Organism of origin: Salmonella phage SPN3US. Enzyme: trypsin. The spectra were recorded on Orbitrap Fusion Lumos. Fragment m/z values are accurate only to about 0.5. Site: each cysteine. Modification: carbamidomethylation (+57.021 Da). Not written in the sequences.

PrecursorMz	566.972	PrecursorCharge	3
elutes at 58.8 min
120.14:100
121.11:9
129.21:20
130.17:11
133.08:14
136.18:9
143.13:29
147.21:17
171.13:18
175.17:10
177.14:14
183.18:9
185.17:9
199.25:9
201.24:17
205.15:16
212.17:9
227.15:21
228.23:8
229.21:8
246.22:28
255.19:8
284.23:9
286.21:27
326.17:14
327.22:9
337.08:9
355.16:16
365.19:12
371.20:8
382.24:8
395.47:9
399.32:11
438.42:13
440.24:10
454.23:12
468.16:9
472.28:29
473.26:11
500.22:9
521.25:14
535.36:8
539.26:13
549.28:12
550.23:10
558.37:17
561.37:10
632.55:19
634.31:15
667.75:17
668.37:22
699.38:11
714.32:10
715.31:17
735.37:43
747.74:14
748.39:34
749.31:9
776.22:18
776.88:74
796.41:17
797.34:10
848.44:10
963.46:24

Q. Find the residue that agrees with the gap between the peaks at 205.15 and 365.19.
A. The spacing comes out at 160.04. That corresponds to cysteine (C) with carbamidomethylation, residue mass 160.03.

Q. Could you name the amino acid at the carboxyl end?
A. Lysine (K).

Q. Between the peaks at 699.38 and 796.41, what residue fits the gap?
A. The gap comes to 97.03. The residue that fits is proline (P), residue mass 97.05.

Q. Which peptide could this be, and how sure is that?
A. {"FGCATRPIPNLPEVK": "99%"}

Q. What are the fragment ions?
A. 120.14 [Imm-F], 147.21 [y1], 177.14 [a2], 205.15 [b2], 229.21 [y2-NH3], 246.22 [y2], 365.19 [b3], 472.28 [y4], 473.26 [y4 isotope], 632.55 [y11^2+], 699.38 [y6], 748.39 [y13^2+], 776.88 [b14^2+ or y14^2+], 796.41 [y7], 797.34 [y7 isotope]

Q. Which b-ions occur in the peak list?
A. b2 and b3.

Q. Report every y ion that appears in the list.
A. y1, y2, y4, y6, y7, y11 and y13.

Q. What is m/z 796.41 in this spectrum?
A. At m/z 796.41: y7, corresponding to the last 7 residues (PNLPEVK), charge 1+.